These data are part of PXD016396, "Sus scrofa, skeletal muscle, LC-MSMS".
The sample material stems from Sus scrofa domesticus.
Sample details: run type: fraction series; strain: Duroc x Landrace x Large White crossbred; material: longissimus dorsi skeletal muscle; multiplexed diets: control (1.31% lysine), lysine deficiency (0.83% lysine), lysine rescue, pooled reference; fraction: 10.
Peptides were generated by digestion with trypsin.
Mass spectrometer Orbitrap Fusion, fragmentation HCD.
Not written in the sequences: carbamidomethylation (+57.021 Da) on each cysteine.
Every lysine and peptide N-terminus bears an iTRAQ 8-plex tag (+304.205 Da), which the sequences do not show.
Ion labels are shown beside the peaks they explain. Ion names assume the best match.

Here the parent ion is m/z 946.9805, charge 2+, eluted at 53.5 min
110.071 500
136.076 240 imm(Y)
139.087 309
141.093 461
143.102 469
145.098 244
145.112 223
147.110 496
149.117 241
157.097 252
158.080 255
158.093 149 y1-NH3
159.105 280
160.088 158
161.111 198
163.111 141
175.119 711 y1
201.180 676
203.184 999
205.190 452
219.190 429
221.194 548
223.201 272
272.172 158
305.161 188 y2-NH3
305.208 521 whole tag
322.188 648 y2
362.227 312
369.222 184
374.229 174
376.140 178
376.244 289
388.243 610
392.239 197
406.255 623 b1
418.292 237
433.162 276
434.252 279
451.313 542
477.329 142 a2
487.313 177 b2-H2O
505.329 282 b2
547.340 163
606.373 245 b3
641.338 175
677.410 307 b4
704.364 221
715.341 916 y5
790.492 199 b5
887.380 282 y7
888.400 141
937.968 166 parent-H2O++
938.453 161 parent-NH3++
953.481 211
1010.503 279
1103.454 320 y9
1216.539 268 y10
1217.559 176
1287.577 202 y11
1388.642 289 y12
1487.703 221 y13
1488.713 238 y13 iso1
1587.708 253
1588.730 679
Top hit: TVTALSEGDTYEFR
Assignment confidence: 0.99
Other candidates: none found
Modified residues: only the fixed ones
Molecular formula: C76[13C]7H129N20[15N]O29
Calculated mass: 1891.9470 Da
Intensity explained: 36%
Bonds covered: 9 of 13
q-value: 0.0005
Neutral mass: 1891.946 Da
Order not fixed by the main ion series: S6-E7, G8-D9, T10-E12